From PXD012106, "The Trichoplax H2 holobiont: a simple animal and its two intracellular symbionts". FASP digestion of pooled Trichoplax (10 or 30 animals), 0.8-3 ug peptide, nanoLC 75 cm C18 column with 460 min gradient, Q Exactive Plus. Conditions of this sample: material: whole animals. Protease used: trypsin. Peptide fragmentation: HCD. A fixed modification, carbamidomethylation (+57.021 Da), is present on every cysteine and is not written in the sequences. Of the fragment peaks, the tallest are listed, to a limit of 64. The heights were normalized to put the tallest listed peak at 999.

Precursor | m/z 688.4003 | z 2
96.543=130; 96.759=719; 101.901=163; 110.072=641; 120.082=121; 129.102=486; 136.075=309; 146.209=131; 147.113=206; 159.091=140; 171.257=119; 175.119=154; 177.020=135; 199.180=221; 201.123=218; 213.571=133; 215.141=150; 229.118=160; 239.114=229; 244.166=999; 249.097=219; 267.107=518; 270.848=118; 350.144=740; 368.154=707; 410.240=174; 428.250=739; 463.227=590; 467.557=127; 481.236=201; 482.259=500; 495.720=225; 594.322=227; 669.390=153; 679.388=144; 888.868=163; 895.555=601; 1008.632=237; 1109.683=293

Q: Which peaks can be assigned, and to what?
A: 110.072 -> Imm-H | 129.102 -> y1-H2O | 147.113 -> y1 | 239.114 -> a2 | 244.166 -> y2 | 249.097 -> b2-H2O | 267.107 -> b2 | 350.144 -> b3-H2O | 368.154 -> b3 | 410.240 -> y4-H2O | 428.250 -> y4 | 463.227 -> b4-H2O | 481.236 -> b4 | 594.322 -> b5 | 669.390 -> y6 | 679.388 -> prec-H2O^2 | 895.555 -> y8 | 1008.632 -> y9 | 1109.683 -> y10

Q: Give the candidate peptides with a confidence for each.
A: [Acetyl]-SHTILLIQPSPK
Match confidence: high

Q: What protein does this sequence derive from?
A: Enhancer of rudimentary homolog (TRIADDRAFT_26253, B3S0H7, Trichoplax adhaerens), residues 1 to 12.